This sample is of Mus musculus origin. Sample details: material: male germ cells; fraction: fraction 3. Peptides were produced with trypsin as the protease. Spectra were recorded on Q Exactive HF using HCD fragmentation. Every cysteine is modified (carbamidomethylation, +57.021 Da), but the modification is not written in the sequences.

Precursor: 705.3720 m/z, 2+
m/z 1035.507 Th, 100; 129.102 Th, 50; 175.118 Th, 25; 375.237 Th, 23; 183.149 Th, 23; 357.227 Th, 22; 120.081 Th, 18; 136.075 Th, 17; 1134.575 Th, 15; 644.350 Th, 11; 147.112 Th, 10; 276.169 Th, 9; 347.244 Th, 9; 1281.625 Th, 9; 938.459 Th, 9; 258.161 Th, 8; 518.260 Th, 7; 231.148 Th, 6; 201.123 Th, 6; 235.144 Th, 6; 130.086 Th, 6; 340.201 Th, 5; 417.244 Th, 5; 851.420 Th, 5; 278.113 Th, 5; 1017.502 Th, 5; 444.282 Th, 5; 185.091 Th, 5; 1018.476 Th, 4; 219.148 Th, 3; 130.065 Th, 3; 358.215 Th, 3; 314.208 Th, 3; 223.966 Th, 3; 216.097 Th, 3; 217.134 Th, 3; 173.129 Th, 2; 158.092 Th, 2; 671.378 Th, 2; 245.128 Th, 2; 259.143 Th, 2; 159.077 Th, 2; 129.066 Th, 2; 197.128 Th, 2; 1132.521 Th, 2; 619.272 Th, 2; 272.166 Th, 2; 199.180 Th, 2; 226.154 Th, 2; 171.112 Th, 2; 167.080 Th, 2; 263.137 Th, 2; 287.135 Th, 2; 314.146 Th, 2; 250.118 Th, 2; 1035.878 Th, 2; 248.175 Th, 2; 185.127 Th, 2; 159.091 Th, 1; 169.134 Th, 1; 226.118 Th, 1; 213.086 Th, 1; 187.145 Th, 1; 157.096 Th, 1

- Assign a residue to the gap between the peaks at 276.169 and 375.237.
  Delta = 99.068; match: valine (V) (residue mass 99.068).

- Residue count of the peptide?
  Peptide length = 12 residues.

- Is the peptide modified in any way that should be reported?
  No modification to report.

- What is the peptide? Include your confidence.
  KFVPSFSAEIER
Certainty: very high, 99%

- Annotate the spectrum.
  120.081 is Imm-F, 157.096 is int. PS-CO, 158.092 is y1-NH3, 159.077 is int. SA, 167.080 is int. PS-H2O, 169.134 is int. VP-CO, 175.118 is y1, 185.091 is int. PS, 197.128 is int. VP, 248.175 is a2, 258.161 is b2-H2O, 259.143 is b2-NH3, 276.169 is b2, 287.135 is y2-NH3, 347.244 is a3, 357.227 is b3-H2O, 358.215 is b3-NH3, 375.237 is b3, 417.244 is y3, 518.260 is y9++, 619.272 is int. PSFSAE, 851.420 is y7, 938.459 is y8, 1017.502 is y9-H2O, 1018.476 is y9-NH3, 1035.507 is y9, 1134.575 is y10

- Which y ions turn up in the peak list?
  y1, y3, y7, y8, y9 and y10.